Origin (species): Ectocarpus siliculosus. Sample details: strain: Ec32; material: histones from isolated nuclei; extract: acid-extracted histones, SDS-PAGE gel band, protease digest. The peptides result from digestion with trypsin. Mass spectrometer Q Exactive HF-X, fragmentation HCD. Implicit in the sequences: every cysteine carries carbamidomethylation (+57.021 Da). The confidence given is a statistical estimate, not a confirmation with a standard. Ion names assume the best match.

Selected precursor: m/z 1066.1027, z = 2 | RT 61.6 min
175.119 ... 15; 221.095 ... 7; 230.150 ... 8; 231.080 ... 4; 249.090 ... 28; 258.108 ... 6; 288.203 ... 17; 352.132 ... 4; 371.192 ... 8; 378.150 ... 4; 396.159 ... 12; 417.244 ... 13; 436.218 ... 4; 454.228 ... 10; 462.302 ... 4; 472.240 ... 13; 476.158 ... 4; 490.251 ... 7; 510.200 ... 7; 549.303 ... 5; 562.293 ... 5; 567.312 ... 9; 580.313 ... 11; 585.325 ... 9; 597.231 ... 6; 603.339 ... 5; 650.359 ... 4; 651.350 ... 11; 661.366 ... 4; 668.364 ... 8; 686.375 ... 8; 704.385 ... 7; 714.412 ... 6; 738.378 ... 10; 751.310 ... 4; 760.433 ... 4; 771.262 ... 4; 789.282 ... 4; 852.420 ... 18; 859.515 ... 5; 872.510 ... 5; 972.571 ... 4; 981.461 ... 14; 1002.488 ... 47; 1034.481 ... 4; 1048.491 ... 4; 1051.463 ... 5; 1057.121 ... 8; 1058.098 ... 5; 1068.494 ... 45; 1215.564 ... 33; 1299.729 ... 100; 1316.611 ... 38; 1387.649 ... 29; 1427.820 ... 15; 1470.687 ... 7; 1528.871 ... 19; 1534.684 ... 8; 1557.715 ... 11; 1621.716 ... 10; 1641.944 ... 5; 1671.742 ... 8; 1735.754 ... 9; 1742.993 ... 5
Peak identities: y1 +R at 175.119 | y6 at 562.293 | y7 +V at 661.366 | y8 +V at 760.433 | y9 +V at 859.515 | y10 +I at 972.571 | y13 +PET at 1299.729 | y13(2+) at 650.359 | y14 +K at 1427.820 | y14(2+) at 714.412 | y15 +T at 1528.871 | y16 +L at 1641.944 | y17 +T at 1742.993 | b5 at 490.251 | b6 +L at 603.339 | b7 +T at 704.385 | b11(2+) at 580.313 | b3-18 at 258.108 | b4-18 at 371.192 | b5-18 at 472.240 | b6-18 at 585.325 | b7-18 at 686.375
Putative IDs:
1) TSSITLTKPETIVVVTGATGR (confidence 99%)
PTMs: none
Elemental formula: C92H163N25O32
Precursor mass error: +0.6 ppm
Explained intensity: 35%
Protein: NAD(P)-binding domain-containing protein (Esi_0120_0054, D7FIH3)
Residues: 572-592
Peptide ends: one end was not made by the enzyme